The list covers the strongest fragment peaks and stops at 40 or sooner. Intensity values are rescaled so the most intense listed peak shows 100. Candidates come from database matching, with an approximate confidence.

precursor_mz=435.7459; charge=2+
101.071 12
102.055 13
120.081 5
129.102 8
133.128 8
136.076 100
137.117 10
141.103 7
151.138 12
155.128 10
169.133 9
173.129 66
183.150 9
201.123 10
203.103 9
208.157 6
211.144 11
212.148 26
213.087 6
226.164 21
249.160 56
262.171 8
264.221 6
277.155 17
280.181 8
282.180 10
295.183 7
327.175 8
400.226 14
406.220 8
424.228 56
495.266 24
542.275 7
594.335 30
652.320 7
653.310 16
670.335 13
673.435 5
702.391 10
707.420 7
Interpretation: YLVAPDGK[Label:13C(6)15N(2)] (99%)
Mods: a heavy SILAC label on K8; Formula: C34[13C]6H63N7[15N]2O12; Theoretical neutral mass: 869.4738 Da; Mass error: +3.9 ppm; Matched intensity: 53%; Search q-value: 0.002; Protein's organism: Homo sapiens; Observed mass: 869.477 Da
Assignments:
101.071 12 "unknown"
102.055 13 "unknown"
120.081 5 "unknown"
129.102 8 "unknown"
133.128 8 "unknown"
136.076 100 "immonium Y"
137.117 10 "y1-H2O"
141.103 7 "unknown"
151.138 12 "unknown"
155.128 10 "y1"
169.133 9 "unknown"
173.129 66 "unknown"
183.150 9 "unknown"
201.123 10 "unknown"
203.103 9 "unknown"
208.157 6 "unknown"
211.144 11 "unknown"
212.148 26 "y2"
213.087 6 "PD internal"
226.164 21 "unknown"
249.160 56 "a2"
262.171 8 "unknown"
264.221 6 "unknown"
277.155 17 "b2"
280.181 8 "unknown"
282.180 10 "unknown"
295.183 7 "unknown"
327.175 8 "y3"
400.226 14 "unknown"
406.220 8 "y4-H2O"
424.228 56 "y4"
495.266 24 "y5"
542.275 7 "unknown"
594.335 30 "y6"
652.320 7 "unknown"
653.310 16 "unknown"
670.335 13 "unknown"
673.435 5 "unknown"
702.391 10 "unknown"
707.420 7 "y7"

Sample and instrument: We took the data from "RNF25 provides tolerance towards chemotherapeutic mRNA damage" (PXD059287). The sample analysed here came from Homo sapiens. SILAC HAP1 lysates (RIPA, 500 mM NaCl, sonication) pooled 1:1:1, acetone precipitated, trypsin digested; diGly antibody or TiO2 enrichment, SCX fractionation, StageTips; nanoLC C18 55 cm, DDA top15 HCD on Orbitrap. The sample: strain: HAP1; material: cells; dose: 5 µM; time: 4 hours; extract: diGly (ubiquitin remnant) peptide enrichment. Proteins were subjected to digestion with trypsin. Instrument: Q Exactive Plus; fragmentation: HCD.